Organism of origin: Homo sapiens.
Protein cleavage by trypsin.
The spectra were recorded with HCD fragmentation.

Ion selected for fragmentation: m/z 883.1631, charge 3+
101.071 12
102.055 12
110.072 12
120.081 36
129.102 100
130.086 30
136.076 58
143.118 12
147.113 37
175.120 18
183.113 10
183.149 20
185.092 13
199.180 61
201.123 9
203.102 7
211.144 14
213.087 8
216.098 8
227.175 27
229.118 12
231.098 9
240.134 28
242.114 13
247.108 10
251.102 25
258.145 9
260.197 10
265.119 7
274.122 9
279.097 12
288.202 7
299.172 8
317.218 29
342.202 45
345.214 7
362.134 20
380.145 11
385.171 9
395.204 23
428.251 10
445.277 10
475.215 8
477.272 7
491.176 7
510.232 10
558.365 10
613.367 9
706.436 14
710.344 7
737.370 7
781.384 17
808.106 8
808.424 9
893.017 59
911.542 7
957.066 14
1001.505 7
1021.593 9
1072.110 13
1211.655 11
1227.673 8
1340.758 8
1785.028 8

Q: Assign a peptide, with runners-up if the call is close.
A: LLDYTEKPLYENLRDILLQGLK
Confidence in the match: secure, 99%

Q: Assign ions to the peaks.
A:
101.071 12 imm(Q)
102.055 12 imm(E)
110.072 12 unknown
120.081 36 unknown
129.102 100 y1-H2O
130.086 30 y1-NH3
136.076 58 imm(Y)
143.118 12 unknown
147.113 37 y1
175.120 18 unknown
183.113 10 unknown
183.149 20 unknown
185.092 13 unknown
199.180 61 a2
201.123 9 unknown
203.102 7 unknown
211.144 14 unknown
213.087 8 unknown
216.098 8 unknown
227.175 27 b2
229.118 12 unknown
231.098 9 unknown
240.134 28 unknown
242.114 13 unknown
247.108 10 unknown
251.102 25 unknown
258.145 9 unknown
260.197 10 y2
265.119 7 unknown
274.122 9 unknown
279.097 12 unknown
288.202 7 unknown
299.172 8 LQG internal
317.218 29 y3
342.202 45 b3
345.214 7 unknown
362.134 20 DYT-H2O internal
380.145 11 DYT internal
385.171 9 unknown
395.204 23 unknown
428.251 10 y4-NH3
445.277 10 y4
475.215 8 unknown
477.272 7 unknown
491.176 7 unknown
510.232 10 unknown
558.365 10 y5
613.367 9 unknown
706.436 14 unknown
710.344 7 unknown
737.370 7 unknown
781.384 17 unknown
808.106 8 unknown
808.424 9 unknown
893.017 59 y15²⁺
911.542 7 unknown
957.066 14 y16²⁺
1001.505 7 unknown
1021.593 9 y17²⁺
1072.110 13 y18²⁺
1211.655 11 unknown
1227.673 8 unknown
1340.758 8 unknown
1785.028 8 y15

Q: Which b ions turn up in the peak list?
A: b2 and b3.

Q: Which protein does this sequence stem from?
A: Serine/threonine-protein kinase VRK1 (VRK1, Q99986), residues 308 to 329.